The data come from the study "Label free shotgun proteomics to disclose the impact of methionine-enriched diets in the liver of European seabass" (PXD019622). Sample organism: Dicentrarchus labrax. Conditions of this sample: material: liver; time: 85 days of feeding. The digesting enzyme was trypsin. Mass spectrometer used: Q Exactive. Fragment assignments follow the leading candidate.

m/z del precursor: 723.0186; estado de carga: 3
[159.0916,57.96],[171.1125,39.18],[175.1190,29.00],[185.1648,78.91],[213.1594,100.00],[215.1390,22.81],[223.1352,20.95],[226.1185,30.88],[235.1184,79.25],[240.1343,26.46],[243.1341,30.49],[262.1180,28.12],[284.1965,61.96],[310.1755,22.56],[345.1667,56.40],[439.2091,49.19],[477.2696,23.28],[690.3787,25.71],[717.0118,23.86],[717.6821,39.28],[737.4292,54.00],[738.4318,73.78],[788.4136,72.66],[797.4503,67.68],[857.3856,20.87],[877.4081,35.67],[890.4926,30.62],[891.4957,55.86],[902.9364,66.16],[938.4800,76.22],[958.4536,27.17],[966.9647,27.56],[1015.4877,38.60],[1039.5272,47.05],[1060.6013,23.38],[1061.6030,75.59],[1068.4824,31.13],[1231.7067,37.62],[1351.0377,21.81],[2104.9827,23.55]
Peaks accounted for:
  159.0916 imm W
  175.1190 y1
  223.1352 y3^2
  235.1184 b2
  345.1667 b3-H2O
  439.2091 y6^2
  717.0118 prec-H2O^3
  877.4081 y6
  902.9364 y15^2
  958.4536 y16-NH3^2
  966.9647 y16^2
  1015.4877 y17^2
Possible sequences:
* HPQGTLELELGDWMDNRR 0.90
Calculated monoisotopic mass: 2166.0276 Da
Error: +2.9 ppm
Explained intensity: 29%
Bonds covered: 6 of 17
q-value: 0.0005
Neutral mass: 2166.034 Da
Residues whose order the peaks leave open: G4-D12, W13-D15, N16-R17